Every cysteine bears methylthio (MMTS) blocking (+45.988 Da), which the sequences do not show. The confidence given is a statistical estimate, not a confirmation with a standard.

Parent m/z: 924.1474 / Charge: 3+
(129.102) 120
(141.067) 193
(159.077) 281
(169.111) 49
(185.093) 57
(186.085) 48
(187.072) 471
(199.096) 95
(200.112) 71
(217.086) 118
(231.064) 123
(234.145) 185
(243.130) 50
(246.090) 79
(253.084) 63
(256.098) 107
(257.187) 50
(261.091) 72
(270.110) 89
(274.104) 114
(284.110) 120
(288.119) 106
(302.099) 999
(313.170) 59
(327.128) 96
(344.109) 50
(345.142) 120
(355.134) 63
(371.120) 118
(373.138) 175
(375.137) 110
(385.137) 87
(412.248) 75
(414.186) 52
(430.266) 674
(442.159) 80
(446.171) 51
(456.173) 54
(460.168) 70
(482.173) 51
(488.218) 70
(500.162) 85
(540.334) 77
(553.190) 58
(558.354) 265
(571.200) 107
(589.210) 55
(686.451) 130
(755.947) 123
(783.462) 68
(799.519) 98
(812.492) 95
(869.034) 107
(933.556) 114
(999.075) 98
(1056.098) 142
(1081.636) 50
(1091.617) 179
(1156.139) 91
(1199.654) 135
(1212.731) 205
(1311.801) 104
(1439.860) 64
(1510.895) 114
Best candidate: ADDASEANMELLAQVGENLLKKPVSK (confidence 99%)
PTMs: none
Molecular formula: C118H200N32O42S
Share of listed intensity explained: 68%
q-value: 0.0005
Neutral mass: 2769.420 Da
Ions assigned:
m/z 129.102: y1-H2O
m/z 159.077: a2
m/z 187.072: b2
m/z 234.145: y2
m/z 246.090: internal NM
m/z 261.091: internal ME
m/z 270.110: internal ASE-H2O
m/z 274.104: a3
m/z 288.119: internal ASE
m/z 302.099: b3
m/z 345.142: a4
m/z 373.138: b4
m/z 430.266: y4
m/z 442.159: b5-H2O
m/z 446.171: internal EANM
m/z 460.168: b5
m/z 488.218: internal NMEL
m/z 571.200: b6-H2O
m/z 589.210: b6
m/z 686.451: y6
m/z 755.947: y14^2
m/z 812.492: y15^2
m/z 869.034: y16^2
m/z 933.556: y17^2
m/z 999.075: y18^2
m/z 1056.098: y19^2
m/z 1091.617: y20^2
m/z 1156.139: y21^2
m/z 1199.654: y22^2
m/z 1212.731: y11
m/z 1311.801: y12
m/z 1439.860: y13
m/z 1510.895: y14

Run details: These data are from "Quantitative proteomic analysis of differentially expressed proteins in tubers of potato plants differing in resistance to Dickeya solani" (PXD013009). This sample is of Solanum tuberosum origin. Recorded for this sample: material: tuber tissue. Proteolysis was carried out with trypsin. Spectra were acquired on Q Exactive.